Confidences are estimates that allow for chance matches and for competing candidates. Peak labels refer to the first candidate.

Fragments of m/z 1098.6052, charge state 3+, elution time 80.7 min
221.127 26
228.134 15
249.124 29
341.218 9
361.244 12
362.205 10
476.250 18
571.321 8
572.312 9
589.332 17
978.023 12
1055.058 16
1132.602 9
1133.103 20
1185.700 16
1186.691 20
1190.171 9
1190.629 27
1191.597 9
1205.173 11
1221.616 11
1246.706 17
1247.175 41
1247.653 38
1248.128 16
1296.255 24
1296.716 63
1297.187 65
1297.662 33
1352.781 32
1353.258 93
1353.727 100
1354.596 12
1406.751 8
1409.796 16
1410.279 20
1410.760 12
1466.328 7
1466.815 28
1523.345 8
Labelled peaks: no ion series assigned
Peptide call: no reliable match

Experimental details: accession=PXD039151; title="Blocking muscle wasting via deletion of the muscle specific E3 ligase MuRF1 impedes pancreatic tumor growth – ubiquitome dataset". Sample organism: Mus musculus. Sample details: material: tibialis anterior muscle (pooled); extract: diGly (K-ε-GG) ubiquitin remnant peptide enrichment. The peptides result from digestion with trypsin. Fragmentation: HCD; instrument: Orbitrap Fusion Lumos.